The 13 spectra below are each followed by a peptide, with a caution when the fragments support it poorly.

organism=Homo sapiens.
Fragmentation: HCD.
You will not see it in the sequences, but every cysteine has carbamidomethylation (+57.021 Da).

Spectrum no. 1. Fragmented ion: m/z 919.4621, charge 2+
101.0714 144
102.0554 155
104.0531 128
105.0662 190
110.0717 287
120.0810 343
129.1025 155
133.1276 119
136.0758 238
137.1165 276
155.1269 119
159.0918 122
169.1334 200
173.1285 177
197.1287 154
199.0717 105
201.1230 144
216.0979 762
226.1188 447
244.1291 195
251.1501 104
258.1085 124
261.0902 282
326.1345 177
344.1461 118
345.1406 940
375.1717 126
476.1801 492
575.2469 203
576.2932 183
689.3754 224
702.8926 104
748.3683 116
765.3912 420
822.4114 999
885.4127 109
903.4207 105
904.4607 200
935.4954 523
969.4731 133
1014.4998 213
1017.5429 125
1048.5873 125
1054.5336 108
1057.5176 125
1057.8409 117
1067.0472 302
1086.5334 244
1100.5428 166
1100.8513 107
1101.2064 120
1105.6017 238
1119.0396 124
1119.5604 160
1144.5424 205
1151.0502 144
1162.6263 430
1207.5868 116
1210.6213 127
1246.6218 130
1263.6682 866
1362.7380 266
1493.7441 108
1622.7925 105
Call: SQEMVTGGILGPGNHLLD
Probability correct: 99%
Molecular formula: C78H128N22O27S; Monoisotopic mass: 1836.9040 Da; Precursor mass error: +3.1 ppm; Matched intensity: 55%; Taxon: Homo sapiens
Fragment assignments: 765.3912 y7, 822.4114 y8, 935.4954 y9, 1048.5873 y10, 1105.6017 y11, 1162.6263 y12, 1263.6682 y13, 1362.7380 y14, 216.0979 b2, 345.1406 b3, 476.1801 b4, 575.2469 b5, 903.4207 b9, 748.3683 y7-NH3, 199.0717 b2-NH3, 885.4127 b9-H2O, 173.1285 int(VT-CO), 201.1230 int(VT), 251.1501 int(HL), 258.1085 int(QE), 261.0902 int(EM), 101.0714 imm. Q, 102.0554 imm. E, 104.0531 imm. M, 110.0717 imm. H

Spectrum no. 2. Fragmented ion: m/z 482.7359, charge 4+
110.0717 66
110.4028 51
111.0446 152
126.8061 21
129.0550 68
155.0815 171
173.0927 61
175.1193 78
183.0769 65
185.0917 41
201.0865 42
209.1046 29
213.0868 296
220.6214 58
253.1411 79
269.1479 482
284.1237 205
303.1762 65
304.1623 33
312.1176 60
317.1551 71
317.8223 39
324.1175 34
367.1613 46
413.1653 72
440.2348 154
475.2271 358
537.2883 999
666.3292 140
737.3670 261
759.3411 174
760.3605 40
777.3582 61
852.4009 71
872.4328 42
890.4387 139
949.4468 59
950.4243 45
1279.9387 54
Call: EAEIAHGSLAPDAEPHQR
Probability correct: 99%
Molecular formula: C81H126N26O29; Monoisotopic mass: 1926.9184 Da; Precursor mass error: -2.0 ppm; Matched intensity: 79%; Taxon: Homo sapiens
Fragment assignments: 175.1193 y1, 303.1762 y2, 440.2348 y3, 220.6214 y3 2+, 537.2883 y4, 269.1479 y4 2+, 666.3292 y5, 737.3670 y6, 852.4009 y7, 949.4468 y8, 475.2271 y8 2+, 317.1551 y8 3+, 201.0865 b2, 183.0769 b2-H2O, 312.1176 b3-H2O, 777.3582 b8-H2O, 890.4387 b9-H2O, 173.0927 a2, 185.0917 int(PD-CO), 209.1046 int(AH), 213.0868 int(PD), 284.1237 int(APD), 413.1653 int(PDAE), 110.0717 imm. H

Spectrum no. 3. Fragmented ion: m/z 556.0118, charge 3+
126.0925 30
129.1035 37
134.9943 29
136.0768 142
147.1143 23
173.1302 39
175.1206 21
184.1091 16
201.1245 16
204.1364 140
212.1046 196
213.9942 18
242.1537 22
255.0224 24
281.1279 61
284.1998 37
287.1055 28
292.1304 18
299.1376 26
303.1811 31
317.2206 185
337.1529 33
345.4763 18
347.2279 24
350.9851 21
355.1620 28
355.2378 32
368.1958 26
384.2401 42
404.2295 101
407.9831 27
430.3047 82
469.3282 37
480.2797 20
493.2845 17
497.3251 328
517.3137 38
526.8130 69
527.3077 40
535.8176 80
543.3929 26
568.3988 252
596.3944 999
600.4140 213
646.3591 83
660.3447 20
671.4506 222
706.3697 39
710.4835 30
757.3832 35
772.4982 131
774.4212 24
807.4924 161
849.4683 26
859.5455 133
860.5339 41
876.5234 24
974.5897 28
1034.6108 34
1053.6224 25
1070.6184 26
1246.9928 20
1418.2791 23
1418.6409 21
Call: (carb)-VKIIVPNSTAGLIIGK
Probability correct: 90%
Molecular formula: C76H136N20O21; Monoisotopic mass: 1665.0189 Da; Precursor mass error: -3.2 ppm; Matched intensity: 31%; Taxon: Homo sapiens
Fragment assignments: 147.1143 y1, 204.1364 y2, 317.2206 y3, 430.3047 y4, 543.3929 y5, 600.4140 y6, 671.4506 y7, 772.4982 y8, 1070.6184 y11, 535.8176 y11 2+, 129.1035 y1-H2O, 526.8130 y11-H2O 2+, 527.3077 y11-NH3 2+, 876.5234 b8-H2O, 242.1537 int(AGL), 281.1279 int(PNS-H2O), 284.1998 int(GLI), 299.1376 int(PNS), 355.2378 int(AGLI)

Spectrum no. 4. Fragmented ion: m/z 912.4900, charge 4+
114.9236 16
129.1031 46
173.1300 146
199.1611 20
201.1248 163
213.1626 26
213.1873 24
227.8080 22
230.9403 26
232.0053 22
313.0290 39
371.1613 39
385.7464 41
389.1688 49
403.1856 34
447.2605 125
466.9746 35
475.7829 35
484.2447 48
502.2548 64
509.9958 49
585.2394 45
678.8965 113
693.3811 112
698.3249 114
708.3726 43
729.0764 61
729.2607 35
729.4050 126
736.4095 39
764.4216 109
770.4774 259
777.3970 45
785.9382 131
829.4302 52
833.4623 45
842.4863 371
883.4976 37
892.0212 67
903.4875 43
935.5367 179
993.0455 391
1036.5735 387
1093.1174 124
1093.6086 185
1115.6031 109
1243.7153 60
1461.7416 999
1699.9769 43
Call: EQAARVAIEHLDKISDSVLVDIKDTEPLIQTAK at M+1
Probability correct: 80%
Alternative assignments: EQ(deam)AARVAIEHLDKISDSVLVDIKDTEPLIQTAK 10%
A deamidated peptide is hard to tell from a heavier isotope of the unmodified one.
Taxon: Homo sapiens
Fragment assignments for the leading candidate: 447.2605 y4, 770.4774 y7, 385.7464 y7 2+, 1115.6031 y10, 678.8965 y12 2+, 736.4095 y13 2+, 785.9382 y14 2+, 842.4863 y15 2+, 892.0212 y16 2+, 935.5367 y17 2+, 993.0455 y18 2+, 1036.5735 y19 2+, 1093.1174 y20 2+, 729.0764 y20 3+, 129.1031 y1-H2O, 201.1248 y2-NH3, 213.1626 int(VL), 389.1688 int(SDSV), 403.1856 int(ISDS), 729.4050 y20 3+ isotope

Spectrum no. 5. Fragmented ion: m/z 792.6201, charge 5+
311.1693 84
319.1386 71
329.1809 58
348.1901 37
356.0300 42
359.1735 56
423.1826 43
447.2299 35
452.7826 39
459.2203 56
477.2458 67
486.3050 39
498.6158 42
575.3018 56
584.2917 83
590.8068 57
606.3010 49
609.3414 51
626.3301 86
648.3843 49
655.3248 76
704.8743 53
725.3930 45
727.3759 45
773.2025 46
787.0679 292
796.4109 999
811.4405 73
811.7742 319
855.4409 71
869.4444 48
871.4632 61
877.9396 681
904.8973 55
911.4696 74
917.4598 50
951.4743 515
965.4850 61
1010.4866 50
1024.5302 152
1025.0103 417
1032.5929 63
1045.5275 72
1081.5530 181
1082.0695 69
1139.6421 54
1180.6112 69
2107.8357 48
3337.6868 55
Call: FDLSPLLLGTGKSPRQSLFFYPSYPDEVRGVFAVR
Probability correct: 60%
Fragment assignments: 648.3843 y6, 1032.5929 y9, 796.4109 y14 2+, 877.9396 y15 2+, 951.4743 y16 2+, 1025.0103 y17 2+, 1081.5530 y18 2+, 348.1901 a3, 311.1693 int(QSL-H2O), 329.1809 int(QSL)

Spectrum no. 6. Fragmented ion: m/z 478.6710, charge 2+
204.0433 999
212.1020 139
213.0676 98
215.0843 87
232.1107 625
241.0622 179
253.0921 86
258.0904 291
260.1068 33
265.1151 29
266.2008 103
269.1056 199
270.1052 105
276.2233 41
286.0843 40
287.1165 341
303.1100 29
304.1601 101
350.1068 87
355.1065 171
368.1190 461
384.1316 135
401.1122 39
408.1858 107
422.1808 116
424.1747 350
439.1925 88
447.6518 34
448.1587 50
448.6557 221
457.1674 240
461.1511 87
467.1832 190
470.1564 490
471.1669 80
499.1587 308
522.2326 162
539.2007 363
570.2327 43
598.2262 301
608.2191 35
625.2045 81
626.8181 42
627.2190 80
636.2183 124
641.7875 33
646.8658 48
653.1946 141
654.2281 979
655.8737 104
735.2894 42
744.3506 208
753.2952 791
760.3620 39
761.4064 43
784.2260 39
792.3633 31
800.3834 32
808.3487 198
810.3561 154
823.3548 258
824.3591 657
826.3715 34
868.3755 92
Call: (carb)-CVDDHMH
Probability correct: 98%
Molecular formula: C36H53N13O14S2; Monoisotopic mass: 955.3276 Da; Precursor mass error: -0.2 ppm; Matched intensity: 48%; Taxon: Homo sapiens
Fragment assignments: 287.1165 y2, 424.1747 y3, 539.2007 y4, 270.1052 y4 2+, 654.2281 y5, 753.2952 y6, 204.0433 b1, 303.1100 b2, 269.1056 y2-H2O, 636.2183 y5-H2O, 735.2894 y6-H2O, 470.1564 parent-NH3 2+, 368.1190 int(DDH), 384.1316 int(DHM), 499.1587 int(DDHM)

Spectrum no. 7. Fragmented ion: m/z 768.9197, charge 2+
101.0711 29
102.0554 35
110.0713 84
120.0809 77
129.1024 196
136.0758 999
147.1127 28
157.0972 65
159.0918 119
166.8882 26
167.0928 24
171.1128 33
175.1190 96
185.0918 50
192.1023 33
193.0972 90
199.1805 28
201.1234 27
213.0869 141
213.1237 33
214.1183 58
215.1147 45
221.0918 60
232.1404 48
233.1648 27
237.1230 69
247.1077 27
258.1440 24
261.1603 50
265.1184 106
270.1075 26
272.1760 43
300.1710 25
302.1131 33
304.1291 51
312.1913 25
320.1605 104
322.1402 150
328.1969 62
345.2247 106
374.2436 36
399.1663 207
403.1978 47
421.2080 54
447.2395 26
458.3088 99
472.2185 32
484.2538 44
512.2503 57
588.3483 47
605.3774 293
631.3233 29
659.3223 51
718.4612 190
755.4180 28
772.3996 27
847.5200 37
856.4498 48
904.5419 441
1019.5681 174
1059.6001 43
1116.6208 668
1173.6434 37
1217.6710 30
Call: VGYTPDWIFLLRG
Probability correct: 99%
Molecular formula: C75H109N17O18; Monoisotopic mass: 1535.8136 Da; Precursor mass error: +7.3 ppm; Matched intensity: 85%; Taxon: Homo sapiens
Fragment assignments: 232.1404 y2, 345.2247 y3, 458.3088 y4, 605.3774 y5, 718.4612 y6, 904.5419 y7, 1019.5681 y8, 1116.6208 y9, 1217.6710 y10, 157.0972 b2, 320.1605 b3, 421.2080 b4, 215.1147 y2-NH3, 328.1969 y3-NH3, 588.3483 y5-NH3, 403.1978 b4-H2O, 129.1024 a2, 185.0918 int(PD-CO), 193.0972 int(GY-CO), 213.0869 int(PD), 221.0918 int(GY), 233.1648 int(IF-CO), 237.1230 int(YT-CO), 247.1077 int(YT-H2O), 261.1603 int(IF), 265.1184 int(YT), 272.1760 int(WI-CO), 300.1710 int(WI), 302.1131 int(DW), 304.1291 int(GYT-H2O), 322.1402 int(GYT), 374.2436 int(IFL), 399.1663 int(PDW), 447.2395 int(WIF), 512.2503 int(PDWI), 659.3223 int(PDWIF), 772.3996 int(PDWIFL), 120.0809 imm. F, 136.0758 imm. Y, 159.0918 imm. W

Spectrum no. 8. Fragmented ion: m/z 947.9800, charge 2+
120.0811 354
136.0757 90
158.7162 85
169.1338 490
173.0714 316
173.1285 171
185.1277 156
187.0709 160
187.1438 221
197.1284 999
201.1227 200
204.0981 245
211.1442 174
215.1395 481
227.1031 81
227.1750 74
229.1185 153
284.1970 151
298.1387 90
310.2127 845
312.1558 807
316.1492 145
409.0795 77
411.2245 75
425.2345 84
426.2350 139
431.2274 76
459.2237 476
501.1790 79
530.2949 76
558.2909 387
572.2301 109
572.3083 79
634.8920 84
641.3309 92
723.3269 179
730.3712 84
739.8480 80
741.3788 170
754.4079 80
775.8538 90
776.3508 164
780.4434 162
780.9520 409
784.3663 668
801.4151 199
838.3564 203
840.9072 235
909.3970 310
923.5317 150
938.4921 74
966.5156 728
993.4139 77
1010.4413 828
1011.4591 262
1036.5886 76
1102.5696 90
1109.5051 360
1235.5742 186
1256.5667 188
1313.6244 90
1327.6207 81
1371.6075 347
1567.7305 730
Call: ITLPVDFVTADKFDENA
Probability correct: 99%
Molecular formula: C86H131N19O29; Monoisotopic mass: 1893.9360 Da; Precursor mass error: +5.0 ppm; Matched intensity: 63%; Taxon: Homo sapiens
Fragment assignments: 204.0981 y2, 723.3269 y6, 838.3564 y7, 909.3970 y8, 1010.4413 y9, 1109.5051 y10, 1256.5667 y11, 1371.6075 y12, 1567.7305 y14, 784.3663 y14 2+, 840.9072 y15 2+, 215.1395 b2, 187.0709 y2-NH3, 993.4139 y9-NH3, 775.8538 y14-NH3 2+, 197.1284 b2-H2O, 310.2127 b3-H2O, 187.1438 a2, 173.1285 int(VT-CO), 201.1227 int(VT), 211.1442 int(LP), 312.1558 int(PVD), 459.2237 int(PVDF), 558.2909 int(PVDFV), 120.0811 imm. F, 776.3508 y14-NH3 2+ isotope

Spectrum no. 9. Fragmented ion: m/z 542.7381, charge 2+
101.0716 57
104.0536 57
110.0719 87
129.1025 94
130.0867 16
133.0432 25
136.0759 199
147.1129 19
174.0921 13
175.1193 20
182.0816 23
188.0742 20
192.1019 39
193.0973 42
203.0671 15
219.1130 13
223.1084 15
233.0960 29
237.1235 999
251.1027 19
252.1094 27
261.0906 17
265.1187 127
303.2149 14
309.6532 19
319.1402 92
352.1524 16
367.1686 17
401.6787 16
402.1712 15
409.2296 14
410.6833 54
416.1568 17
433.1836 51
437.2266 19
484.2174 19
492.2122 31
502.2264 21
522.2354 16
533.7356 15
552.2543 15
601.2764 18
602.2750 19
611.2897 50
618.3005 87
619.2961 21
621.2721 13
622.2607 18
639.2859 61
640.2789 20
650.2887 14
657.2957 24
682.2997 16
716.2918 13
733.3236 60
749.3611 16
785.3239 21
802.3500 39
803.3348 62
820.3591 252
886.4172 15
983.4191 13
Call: TYSDGKNHY
Probability correct: 99%
Molecular formula: C47H65N13O17; Monoisotopic mass: 1083.4621 Da; Precursor mass error: -0.5 ppm; Matched intensity: 73%; Taxon: Homo sapiens
Fragment assignments: 182.0816 y1, 319.1402 y2, 433.1836 y3, 618.3005 y5, 309.6532 y5 2+, 733.3236 y6, 367.1686 y6 2+, 820.3591 y7, 410.6833 y7 2+, 983.4191 y8, 492.2122 y8 2+, 265.1187 b2, 352.1524 b3, 416.1568 y3-NH3, 601.2764 y5-NH3, 802.3500 y7-H2O, 803.3348 y7-NH3, 401.6787 y7-H2O 2+, 402.1712 y7-NH3 2+, 237.1235 a2, 533.7356 parent-H2O 2+, 203.0671 int(SD), 223.1084 int(YS-CO), 251.1027 int(YS), 252.1094 int(NH), 437.2266 int(GKNH), 110.0719 imm. H, 136.0759 imm. Y

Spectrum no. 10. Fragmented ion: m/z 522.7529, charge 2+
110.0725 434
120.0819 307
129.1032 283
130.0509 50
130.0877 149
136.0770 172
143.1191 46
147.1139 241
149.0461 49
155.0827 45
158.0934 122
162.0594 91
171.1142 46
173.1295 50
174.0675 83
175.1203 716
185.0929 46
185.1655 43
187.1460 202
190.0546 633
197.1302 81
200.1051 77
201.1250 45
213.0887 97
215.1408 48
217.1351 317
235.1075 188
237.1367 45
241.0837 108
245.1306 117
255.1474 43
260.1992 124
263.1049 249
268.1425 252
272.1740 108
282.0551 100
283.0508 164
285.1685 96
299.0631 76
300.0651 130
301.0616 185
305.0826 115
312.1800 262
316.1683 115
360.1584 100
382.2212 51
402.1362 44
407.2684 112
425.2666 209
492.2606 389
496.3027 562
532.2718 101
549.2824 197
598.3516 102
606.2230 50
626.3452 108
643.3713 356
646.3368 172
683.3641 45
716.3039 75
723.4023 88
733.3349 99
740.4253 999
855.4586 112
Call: (ac)-M(ox)DPFAIHR
Probability correct: 99%
Molecular formula: C46H69N13O13S; Monoisotopic mass: 1043.4859 Da; Precursor mass error: +5.2 ppm; Matched intensity: 56%; Taxon: Homo sapiens
Fragment assignments: 175.1203 y1, 312.1800 y2, 425.2666 y3, 496.3027 y4, 643.3713 y5, 740.4253 y6, 855.4586 y7, 190.0546 b1, 305.0826 b2, 402.1362 b3, 733.3349 b6, 158.0934 y1-NH3, 626.3452 y5-NH3, 723.4023 y6-NH3, 241.0837 b2-CH4SO, 162.0594 a1, 185.0929 int(DP-CO), 213.0887 int(DP), 217.1351 int(PF-CO), 245.1306 int(PF), 316.1683 int(PFA), 360.1584 int(DPF), 110.0725 imm. H, 120.0819 imm. F

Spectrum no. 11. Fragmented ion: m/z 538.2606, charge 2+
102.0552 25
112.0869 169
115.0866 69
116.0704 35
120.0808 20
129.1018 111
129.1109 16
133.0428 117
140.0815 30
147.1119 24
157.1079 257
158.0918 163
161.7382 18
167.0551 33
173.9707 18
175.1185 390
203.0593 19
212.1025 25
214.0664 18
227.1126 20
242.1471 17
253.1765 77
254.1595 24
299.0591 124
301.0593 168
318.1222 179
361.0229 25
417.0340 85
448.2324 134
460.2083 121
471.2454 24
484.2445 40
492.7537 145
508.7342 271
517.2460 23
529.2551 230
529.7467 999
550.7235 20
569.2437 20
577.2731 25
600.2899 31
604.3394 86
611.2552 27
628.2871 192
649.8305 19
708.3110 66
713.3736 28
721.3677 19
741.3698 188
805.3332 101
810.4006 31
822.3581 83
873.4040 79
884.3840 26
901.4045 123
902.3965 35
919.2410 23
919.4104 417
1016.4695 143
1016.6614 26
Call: RPNMELCR
Probability correct: 99%
Molecular formula: C42H74N16O13S2; Monoisotopic mass: 1074.5063 Da; Precursor mass error: +0.4 ppm; Matched intensity: 69%
Fragment assignments: 175.1185 y1, 448.2324 y3, 577.2731 y4, 708.3110 y5, 822.3581 y6, 919.4104 y7, 460.2083 y7 2+, 254.1595 b2, 628.2871 b5, 741.3698 b6, 901.4045 b7, 157.1079 y1-H2O, 158.0918 y1-NH3, 318.1222 y2-NH3, 805.3332 y6-NH3, 611.2552 b5-NH3, 600.2899 a5, 713.3736 a6, 873.4040 a7, 529.2551 parent-H2O 2+, 529.7467 parent-NH3 2+, 212.1025 int(PN), 102.0552 imm. E, 112.0869 imm. R-NH3, 133.0428 imm. C(cam)

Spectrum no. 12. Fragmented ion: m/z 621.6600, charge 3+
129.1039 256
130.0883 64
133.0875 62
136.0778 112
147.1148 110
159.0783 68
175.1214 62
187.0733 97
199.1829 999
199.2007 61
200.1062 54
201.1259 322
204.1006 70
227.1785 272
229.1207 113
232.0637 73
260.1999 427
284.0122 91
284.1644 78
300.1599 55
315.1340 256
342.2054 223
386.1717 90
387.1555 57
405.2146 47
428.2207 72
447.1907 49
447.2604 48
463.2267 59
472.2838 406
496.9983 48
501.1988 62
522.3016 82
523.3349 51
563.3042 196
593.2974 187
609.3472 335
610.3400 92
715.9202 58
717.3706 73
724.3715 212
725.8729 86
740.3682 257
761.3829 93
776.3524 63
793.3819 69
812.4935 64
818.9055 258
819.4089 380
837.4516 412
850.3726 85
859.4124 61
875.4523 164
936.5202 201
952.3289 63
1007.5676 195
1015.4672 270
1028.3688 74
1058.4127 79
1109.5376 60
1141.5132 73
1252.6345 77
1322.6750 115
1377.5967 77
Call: LLDAQADEAVLDHPDLK
Probability correct: 99%
Molecular formula: C81H131N21O29; Monoisotopic mass: 1861.9422 Da; Precursor mass error: +8.6 ppm; Matched intensity: 69%; Taxon: Homo sapiens
Fragment assignments: 147.1148 y1, 260.1999 y2, 472.2838 y4, 609.3472 y5, 724.3715 y6, 837.4516 y7, 936.5202 y8, 1007.5676 y9, 1322.6750 y12, 725.8729 y13 2+, 761.3829 y14 2+, 818.9055 y15 2+, 875.4523 y16 2+, 227.1785 b2, 342.2054 b3, 129.1039 y1-H2O, 130.0883 y1-NH3, 793.3819 b15-H2O 2+, 199.1829 a2, 159.0783 int(DA-CO), 187.0733 int(DA), 200.1062 int(AQ), 201.1259 int(LD-CO), 229.1207 int(LD), 300.1599 int(LDA), 315.1340 int(DAQ), 386.1717 int(DAQA), 387.1555 int(ADEA), 428.2207 int(LDAQ), 819.4089 y15 2+ isotope

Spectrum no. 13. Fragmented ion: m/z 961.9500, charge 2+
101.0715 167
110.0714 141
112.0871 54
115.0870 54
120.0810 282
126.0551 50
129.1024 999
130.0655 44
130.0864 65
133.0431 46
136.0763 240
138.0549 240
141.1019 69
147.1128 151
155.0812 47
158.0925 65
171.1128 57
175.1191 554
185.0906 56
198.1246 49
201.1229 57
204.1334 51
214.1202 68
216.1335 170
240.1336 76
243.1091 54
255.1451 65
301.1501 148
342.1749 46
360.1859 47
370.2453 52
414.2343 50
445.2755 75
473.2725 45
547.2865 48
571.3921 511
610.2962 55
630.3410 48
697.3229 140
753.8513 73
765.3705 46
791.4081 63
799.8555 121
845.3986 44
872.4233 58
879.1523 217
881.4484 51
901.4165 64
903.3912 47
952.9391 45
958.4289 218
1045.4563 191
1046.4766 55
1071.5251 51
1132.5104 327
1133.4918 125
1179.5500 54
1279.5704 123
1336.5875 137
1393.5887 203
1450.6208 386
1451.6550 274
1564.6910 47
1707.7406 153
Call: SKGSLGGGFSSGGFSGGSFSR
Probability correct: 99%
Molecular formula: C82H123N25O29; Monoisotopic mass: 1921.8919 Da; Precursor mass error: -3.3 ppm; Matched intensity: 44%; Taxon: Homo sapiens
Fragment assignments: 175.1191 y1, 610.2962 y6, 697.3229 y7, 901.4165 y9, 958.4289 y10, 1045.4563 y11, 1132.5104 y12, 1279.5704 y13, 1336.5875 y14, 1393.5887 y15, 1450.6208 y16, 1707.7406 y19, 216.1335 b2, 360.1859 b4, 473.2725 b5, 791.4081 b9, 158.0925 y1-NH3, 845.3986 y19-H2O 2+, 198.1246 b2-H2O, 255.1451 b3-H2O, 342.1749 b4-H2O, 445.2755 a5, 952.9391 parent-H2O 2+, 171.1128 int(LG), 201.1229 int(SL), 112.0871 imm. R-NH3, 120.0810 imm. F